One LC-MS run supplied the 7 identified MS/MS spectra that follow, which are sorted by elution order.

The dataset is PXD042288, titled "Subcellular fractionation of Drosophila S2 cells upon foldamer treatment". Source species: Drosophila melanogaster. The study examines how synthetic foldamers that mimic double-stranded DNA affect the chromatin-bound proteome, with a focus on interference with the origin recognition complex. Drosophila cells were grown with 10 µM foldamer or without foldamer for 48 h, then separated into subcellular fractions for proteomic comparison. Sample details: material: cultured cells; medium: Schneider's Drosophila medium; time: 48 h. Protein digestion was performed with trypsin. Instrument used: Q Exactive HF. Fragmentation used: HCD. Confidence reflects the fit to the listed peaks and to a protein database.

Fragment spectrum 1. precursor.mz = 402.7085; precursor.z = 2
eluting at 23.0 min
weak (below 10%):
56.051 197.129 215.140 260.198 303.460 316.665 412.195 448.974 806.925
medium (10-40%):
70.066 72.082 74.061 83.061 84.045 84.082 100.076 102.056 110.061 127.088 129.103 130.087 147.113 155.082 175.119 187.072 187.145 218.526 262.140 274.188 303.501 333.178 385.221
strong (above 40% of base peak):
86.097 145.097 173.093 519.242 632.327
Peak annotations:
- y1+ +K, 147.113
- y2+ +D, 262.140
- y3+ +A, 333.178
- y5+ +GE, 519.242
- y6+ +L, 632.327
- y6++, 316.665
- b2+ +AT, 173.093
- y1-H2O+, 129.103
- y1-NH3+, 130.087
- b2-H2O+, 155.082
- a2+, 145.097
- internal-GE, 187.072
- internal-TL-CO, 187.145
- internal-TL-H2O, 197.129
- internal-TL, 215.140
- imm(T), 74.061
- imm(E-H2O), 84.045
- imm(K-NH3), 84.082
- imm(L/I), 86.097
- imm(E), 102.056
Candidate: ATLGEADK
ID confidence: very high, 98%
Molecular formula: C33H57N9O14 | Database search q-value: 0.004 | Neutral mass: 803.402 Da | Order taken from the database: A1-T2, G4-E5

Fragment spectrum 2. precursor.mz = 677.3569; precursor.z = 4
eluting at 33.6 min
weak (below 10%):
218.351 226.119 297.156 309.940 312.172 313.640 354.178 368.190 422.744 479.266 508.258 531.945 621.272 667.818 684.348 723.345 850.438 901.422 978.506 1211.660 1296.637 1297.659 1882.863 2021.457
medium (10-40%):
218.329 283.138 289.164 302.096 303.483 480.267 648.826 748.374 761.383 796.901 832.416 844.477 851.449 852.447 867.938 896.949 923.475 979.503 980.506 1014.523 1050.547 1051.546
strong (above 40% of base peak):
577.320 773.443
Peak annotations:
- y4+, 480.267
- y5+ +P, 577.320
- y5++, 289.164
- y7+ +PV, 773.443
- y8+ +A, 844.477
- y8++, 422.744
- y13+, 1211.660
- b4+, 297.156
- b5+ +G, 354.178
- b14++, 684.348
- b15++ +Q, 748.374
- b16++ +P, 796.901
- b17++ +A, 832.416
- internal-PQ, 226.119
- internal-GPQ, 283.138
Candidate: GAAPGPQQQQHLPGQPAGAAAPVPPAHR
ID confidence: high, 90%
Molecular formula: C118H184N40O34 | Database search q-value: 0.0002 | Neutral mass: 2705.398 Da | Order taken from the database: G1-P4, P6-G14, G18-A20, P22-V23, P25-R28

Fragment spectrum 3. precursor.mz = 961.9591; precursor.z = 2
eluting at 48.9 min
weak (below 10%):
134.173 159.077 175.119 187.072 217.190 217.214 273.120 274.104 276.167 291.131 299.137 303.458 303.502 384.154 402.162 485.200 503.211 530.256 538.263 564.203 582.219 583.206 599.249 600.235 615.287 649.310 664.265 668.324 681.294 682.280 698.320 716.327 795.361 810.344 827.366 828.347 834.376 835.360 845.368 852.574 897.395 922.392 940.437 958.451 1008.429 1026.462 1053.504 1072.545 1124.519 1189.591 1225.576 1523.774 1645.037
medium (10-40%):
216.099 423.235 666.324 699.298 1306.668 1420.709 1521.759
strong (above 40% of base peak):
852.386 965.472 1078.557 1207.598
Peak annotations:
- y1+ +R, 175.119
- y2+ +T, 276.167
- y3+ +F, 423.235
- y4+ +D, 538.263
- y5+ +Q, 666.324
- y6+ +E, 795.361
- y7+ +G, 852.386
- y8+ +I, 965.472
- y9+ +I, 1078.557
- y10+ +E, 1207.598
- y11+ +V, 1306.668
- y12+ +N, 1420.709
- y13+ +T, 1521.759
- b2+ +GE, 187.072
- b3+ +S, 274.104
- b4+ +Q, 402.162
- b5+ +T, 503.211
- b7+ +NV, 716.327
- b8+ +E, 845.368
- b9+ +I, 958.451
- y7-H2O+, 834.376
- y7-NH3+, 835.360
- y10-H2O+, 1189.591
- b4-H2O+, 384.154
- b5-H2O+, 485.200
- b6-H2O+, 599.249
- b7-NH3+, 699.298
- b9-H2O+, 940.437
- a2+, 159.077
- internal-SQ, 216.099
Candidate: GESQTNVEIIGEQDFTR
ID confidence: very high, 99%
Molecular formula: C80H127N23O32 | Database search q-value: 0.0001 | Neutral mass: 1921.904 Da | Order taken from the database: G1-E2

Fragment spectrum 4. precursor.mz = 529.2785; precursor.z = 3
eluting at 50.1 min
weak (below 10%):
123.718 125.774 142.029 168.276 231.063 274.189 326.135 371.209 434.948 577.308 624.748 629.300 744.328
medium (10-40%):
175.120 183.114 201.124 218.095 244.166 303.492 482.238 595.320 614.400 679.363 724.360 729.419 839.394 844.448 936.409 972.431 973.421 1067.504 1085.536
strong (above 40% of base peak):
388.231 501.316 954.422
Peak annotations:
- y1+ +R, 175.120
- y2+ +V, 274.189
- y3+ +N, 388.231
- y4+ +L, 501.316
- y5+ +L, 614.400
- y7+ +DD, 844.448
- y11++, 679.363
- b8+, 972.431
- y3-NH3+, 371.209
- b3-H2O+, 326.135
- b4-H2O+, 482.238
- b5-H2O+, 595.320
- b6-H2O+, 724.360
- b7-H2O+, 839.394
- b8-H2O+, 954.422
- b9-H2O+, 1067.504
- a2+, 201.124
- internal-DD, 231.063
Candidate: EVDRLEDDLLNVR
ID confidence: very high, 99%
Molecular formula: C66H112N20O25 | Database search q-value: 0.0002 | Neutral mass: 1584.814 Da | Order taken from the database: E1-V2, D3-E6

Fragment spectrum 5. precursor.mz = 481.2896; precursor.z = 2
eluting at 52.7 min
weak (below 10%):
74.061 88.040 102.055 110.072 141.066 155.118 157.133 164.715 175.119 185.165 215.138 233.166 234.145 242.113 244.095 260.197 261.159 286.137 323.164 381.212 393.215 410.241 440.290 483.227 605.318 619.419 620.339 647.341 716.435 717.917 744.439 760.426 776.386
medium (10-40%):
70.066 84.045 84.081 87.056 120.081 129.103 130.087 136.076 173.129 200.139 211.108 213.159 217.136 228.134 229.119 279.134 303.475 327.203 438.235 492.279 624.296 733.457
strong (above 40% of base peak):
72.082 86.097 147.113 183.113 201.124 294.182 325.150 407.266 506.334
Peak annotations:
- y1+ +K, 147.113
- y2+ +F, 294.182
- y3+ +L, 407.266
- y4+ +V, 506.334
- y5+ +L, 619.419
- y6+ +N, 733.457
- b2+ +EV, 229.119
- y1-H2O+, 129.103
- y1-NH3+, 130.087
- y6-NH3+, 716.435
- b2-H2O+, 211.108
- b3-H2O+, 325.150
- b4-H2O+, 438.235
- a1+, 102.055
- a2+, 201.124
- internal-LV-CO, 185.165
- internal-NL-CO, 200.139
- internal-LV, 213.159
- internal-NL, 228.134
- internal-LF-CO, 233.166
- internal-LF, 261.159
- internal-VNL, 327.203
- internal-NLVL, 440.290
- imm(V), 72.082
- imm(E-H2O), 84.045
- imm(K-NH3), 84.081
- imm(L/I), 86.097
- imm(N), 87.056
- imm(F), 120.081
Candidate: EVNLVLFK
ID confidence: very high, 99%
Molecular formula: C46H76N10O12 | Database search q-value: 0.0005 | Neutral mass: 960.565 Da | Order taken from the database: E1-V2

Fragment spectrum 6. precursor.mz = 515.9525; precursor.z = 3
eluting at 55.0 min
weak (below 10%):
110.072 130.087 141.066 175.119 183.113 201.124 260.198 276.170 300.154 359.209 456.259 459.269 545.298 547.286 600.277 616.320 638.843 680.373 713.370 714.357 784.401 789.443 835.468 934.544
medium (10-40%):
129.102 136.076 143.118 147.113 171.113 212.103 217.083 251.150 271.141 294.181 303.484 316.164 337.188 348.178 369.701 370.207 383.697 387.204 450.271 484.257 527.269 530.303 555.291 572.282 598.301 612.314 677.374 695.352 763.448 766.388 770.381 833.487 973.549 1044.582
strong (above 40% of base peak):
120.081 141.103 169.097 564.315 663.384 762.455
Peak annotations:
- y1+ +K, 147.113
- y2+ +F, 294.181
- y4+ +GV, 450.271
- y5+ +N, 564.315
- y6+ +V, 663.384
- y7+ +V, 762.455
- y8+ +A, 833.487
- y9+ +T, 934.544
- b2+ +PA, 169.097
- b4+ +PA, 337.188
- b5+ +F, 484.257
- b6+ +A, 555.291
- b7+ +G, 612.314
- b8+ +T, 713.370
- b9+ +A, 784.401
- y1-H2O+, 129.102
- y1-NH3+, 130.087
- y2-H2O+, 276.170
- y5-NH3+, 547.286
- y10-H2O+, 973.549
- y11-H2O+, 1044.582
- y14-H2O++, 680.373
- b8-H2O+, 695.352
- b9-H2O+, 766.388
- a2+, 141.103
- a5+, 456.259
- internal-AV-CO, 143.118
- internal-AV, 171.113
- internal-VNG, 271.141
- internal-PAF, 316.164
- internal-VVNG, 370.207
- internal-APAF, 387.204
- imm(F), 120.081
Candidate: PAPAFAGTAVVNGVFK
ID confidence: high, 90%
Molecular formula: C73H112N18O19 | Neutral mass: 1544.836 Da | Order taken from the database: P1-A2, P3-A4, G13-V14

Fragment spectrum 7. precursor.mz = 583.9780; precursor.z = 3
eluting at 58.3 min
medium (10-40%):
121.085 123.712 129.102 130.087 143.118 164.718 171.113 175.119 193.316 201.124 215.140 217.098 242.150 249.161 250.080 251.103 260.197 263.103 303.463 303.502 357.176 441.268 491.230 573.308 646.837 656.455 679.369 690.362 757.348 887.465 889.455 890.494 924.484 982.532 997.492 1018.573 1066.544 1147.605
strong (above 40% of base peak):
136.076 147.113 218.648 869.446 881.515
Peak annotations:
- y1+ +K, 147.113
- y2+ +L, 260.197
- y7+, 881.515
- y8+ +H, 1018.573
- b2+ +FD, 263.103
- y1-H2O+, 129.102
- y1-NH3+, 130.087
- y11-NH3++, 679.369
- internal-DLQ, 357.176
- imm(Y), 136.076
Candidate: FDLQVEHPYTFLLK
ID confidence: high, 90%
Molecular formula: C85H124N18O22 | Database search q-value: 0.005 | Neutral mass: 1748.912 Da | Order taken from the database: F1-D2, L3-E6, P8-L12